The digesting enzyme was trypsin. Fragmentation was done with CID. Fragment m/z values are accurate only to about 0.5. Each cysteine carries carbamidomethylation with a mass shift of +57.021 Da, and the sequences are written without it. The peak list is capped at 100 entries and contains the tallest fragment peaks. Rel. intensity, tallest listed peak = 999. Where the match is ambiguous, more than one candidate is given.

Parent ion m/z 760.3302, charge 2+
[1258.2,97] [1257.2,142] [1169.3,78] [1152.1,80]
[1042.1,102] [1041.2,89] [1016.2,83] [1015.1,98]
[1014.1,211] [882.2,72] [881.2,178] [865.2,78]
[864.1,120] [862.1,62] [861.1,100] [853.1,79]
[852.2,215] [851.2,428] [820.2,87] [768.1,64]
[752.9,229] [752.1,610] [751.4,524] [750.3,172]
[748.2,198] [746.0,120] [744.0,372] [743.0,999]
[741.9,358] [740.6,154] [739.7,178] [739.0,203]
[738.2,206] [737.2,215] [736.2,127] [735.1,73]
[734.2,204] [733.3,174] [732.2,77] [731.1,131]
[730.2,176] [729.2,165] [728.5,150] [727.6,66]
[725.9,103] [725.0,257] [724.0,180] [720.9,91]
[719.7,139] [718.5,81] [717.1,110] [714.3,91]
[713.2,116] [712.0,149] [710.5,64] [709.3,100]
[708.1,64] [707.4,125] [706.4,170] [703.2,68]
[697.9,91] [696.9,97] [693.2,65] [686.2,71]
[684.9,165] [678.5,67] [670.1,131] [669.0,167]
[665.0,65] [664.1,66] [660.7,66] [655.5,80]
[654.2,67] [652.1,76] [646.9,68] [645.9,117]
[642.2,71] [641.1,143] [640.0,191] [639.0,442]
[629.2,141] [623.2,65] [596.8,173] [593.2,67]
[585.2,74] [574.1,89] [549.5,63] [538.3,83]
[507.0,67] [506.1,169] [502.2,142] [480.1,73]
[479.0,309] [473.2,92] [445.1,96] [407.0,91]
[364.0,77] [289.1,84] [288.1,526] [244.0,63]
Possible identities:
#1 YVNEYVICN[Deamidated]GCK [0.98]
Modified residues: deamidation on N9
Elemental formula: C65H98N16O22S2
Intensity explained: 27%
Backbone bonds with an ion: 8 of 11
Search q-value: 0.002
Measured neutral mass: 1518.646 Da
Order not fixed by the main ion series: N3-E4, G10-K12
Annotated peaks:
  364.0 y3+
  479.0 y4+
  639.0 y5+
  752.1 y6+
  851.2 y7+
  1257.2 y10+
  629.2 y10++
  678.5 y11++
  506.1 b4+
  669.0 b5+
  768.1 b6+
  881.2 b7+
  652.1 b5-NH3+
  751.4 p-H2O++
  480.1 y4+ isotope
  507.0 b4+ isotope
  640.0 y5+ isotope
  852.2 y7+ isotope
  882.2 b7+ isotope
  1258.2 y10+ isotope